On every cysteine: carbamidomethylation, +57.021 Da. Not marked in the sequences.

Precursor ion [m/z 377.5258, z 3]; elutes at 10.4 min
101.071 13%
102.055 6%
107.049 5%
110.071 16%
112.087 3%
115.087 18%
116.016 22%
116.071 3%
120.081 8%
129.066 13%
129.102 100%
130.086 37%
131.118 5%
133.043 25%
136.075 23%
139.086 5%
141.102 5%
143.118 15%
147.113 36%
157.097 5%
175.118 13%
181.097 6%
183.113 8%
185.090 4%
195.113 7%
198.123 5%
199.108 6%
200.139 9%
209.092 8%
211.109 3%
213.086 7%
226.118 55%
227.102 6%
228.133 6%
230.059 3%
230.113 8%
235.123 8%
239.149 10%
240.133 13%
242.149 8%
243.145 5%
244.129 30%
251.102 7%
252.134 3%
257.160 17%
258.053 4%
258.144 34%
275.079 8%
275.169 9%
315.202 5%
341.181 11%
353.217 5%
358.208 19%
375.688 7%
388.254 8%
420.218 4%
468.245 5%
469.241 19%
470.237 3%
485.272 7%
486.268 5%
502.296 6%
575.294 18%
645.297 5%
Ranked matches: {"KDPQCNLQK": "99%"}
Calculated monoisotopic mass: 1129.5550 Da
Matched intensity: 53%
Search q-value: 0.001
Protein match: NACHT, LRR and PYD domains-containing protein 3 (Nlrp3, Q8R4B8)
Organism: Mus musculus
Peak annotations: [(147.11, "y1"), (275.17, "y2"), (388.25, "y3"), (502.30, "y4"), (244.13, "b2"), (341.18, "b3"), (469.24, "b4"), (235.12, "b4^2"), (129.10, "y1-H2O"), (130.09, "y1-NH3"), (257.16, "y2-H2O"), (258.14, "y2-NH3"), (485.27, "y4-NH3"), (645.30, "y5-NH3"), (226.12, "b2-H2O"), (227.10, "b2-NH3"), (101.07, "imm(Q)"), (133.04, "imm(C(cam))")]

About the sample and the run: Sample from Mus musculus. Proteins were proteolysed with trypsin. Acquisition: HCD on Q Exactive HF.